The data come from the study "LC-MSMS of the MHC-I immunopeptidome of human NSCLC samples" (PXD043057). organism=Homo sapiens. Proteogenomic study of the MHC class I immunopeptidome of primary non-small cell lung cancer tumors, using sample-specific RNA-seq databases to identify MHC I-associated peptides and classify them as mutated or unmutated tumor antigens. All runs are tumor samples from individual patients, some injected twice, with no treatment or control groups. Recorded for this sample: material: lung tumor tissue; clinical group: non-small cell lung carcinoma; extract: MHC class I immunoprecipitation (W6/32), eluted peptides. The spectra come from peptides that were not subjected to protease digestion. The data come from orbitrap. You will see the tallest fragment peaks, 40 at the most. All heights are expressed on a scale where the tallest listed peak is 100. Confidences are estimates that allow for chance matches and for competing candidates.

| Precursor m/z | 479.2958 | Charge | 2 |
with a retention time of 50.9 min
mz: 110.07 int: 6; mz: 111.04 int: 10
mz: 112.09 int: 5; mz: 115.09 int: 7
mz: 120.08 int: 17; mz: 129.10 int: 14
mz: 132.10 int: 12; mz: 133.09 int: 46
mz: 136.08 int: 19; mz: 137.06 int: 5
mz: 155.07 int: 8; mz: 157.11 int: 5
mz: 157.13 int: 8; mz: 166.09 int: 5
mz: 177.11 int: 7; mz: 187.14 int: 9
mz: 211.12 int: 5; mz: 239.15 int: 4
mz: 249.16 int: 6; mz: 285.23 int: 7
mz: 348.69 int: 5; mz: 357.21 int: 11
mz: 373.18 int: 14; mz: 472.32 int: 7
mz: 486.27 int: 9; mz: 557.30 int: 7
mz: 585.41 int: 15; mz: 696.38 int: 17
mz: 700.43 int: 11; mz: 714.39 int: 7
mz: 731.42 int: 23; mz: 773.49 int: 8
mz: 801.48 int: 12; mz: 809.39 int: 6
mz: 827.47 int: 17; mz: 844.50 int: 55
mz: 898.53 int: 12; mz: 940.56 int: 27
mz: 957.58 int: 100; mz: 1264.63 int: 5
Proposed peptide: RTDIARLL
Certainty: near certain
Modifications: none
Calculated monoisotopic mass: 956.5767 Da
Intensity explained: 39%
Protein match: Eukaryotic translation initiation factor 3 subunit A (EIF3A, Q14152)
Position in protein: 335-342
Taxon: Homo sapiens
Neutral mass: 956.577 Da
Order not shown by the fragments: none
Explained peaks: immonium R-NH3 (112.09), y1 (132.10), b6-NH3++ (348.69), b6++ (357.21), b3 (373.18), y4 (472.32), b4 (486.27), b5 (557.30), y5 (585.41), b6-NH3 (696.38), y6 (700.43), y7 (801.48), parent (957.58)